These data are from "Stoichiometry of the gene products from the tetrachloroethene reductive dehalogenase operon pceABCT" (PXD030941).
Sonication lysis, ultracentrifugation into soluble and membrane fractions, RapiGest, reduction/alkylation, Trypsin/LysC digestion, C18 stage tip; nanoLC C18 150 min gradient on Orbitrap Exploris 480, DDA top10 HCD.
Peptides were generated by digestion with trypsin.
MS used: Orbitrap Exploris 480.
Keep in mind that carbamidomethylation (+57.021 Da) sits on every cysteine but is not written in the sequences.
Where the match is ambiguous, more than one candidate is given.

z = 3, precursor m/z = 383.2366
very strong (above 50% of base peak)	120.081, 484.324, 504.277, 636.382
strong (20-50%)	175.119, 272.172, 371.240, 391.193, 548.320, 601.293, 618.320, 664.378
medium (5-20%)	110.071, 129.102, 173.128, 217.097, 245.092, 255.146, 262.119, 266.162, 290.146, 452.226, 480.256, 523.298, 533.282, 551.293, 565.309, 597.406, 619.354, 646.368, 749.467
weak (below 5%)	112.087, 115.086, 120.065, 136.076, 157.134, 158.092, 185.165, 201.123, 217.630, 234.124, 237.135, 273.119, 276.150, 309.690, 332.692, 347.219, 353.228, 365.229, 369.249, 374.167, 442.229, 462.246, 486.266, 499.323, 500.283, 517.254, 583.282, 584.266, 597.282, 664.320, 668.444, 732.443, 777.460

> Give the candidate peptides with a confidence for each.
HKVDALLVPR (secure)

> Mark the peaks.
484.32	y4
636.38	a6
272.17	y2
371.24	y3
175.12	y1
664.38	b6
551.29	b5
255.15	y2-NH3
110.07	Imm-H
523.30	a5
480.26	b4
597.41	y5
749.47	a7
533.28	b5-H2O
646.37	b6-H2O
266.16	b2
777.46	b7
462.25	b4-H2O
276.15	b5++
158.09	y1-NH3
365.23	b3
332.69	b6++
347.22	b3-H2O
668.44	y6
112.09	Imm-R-NH3
353.23	y3-H2O

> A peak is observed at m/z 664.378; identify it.
m/z 664.378 is assigned as b6, that is, the first 6 residues (HKVDAL), charge 1+.

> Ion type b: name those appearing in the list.
b2, b3, b4, b5, b6 and b7.

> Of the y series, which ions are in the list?
y1, y2, y3, y4, y5 and y6.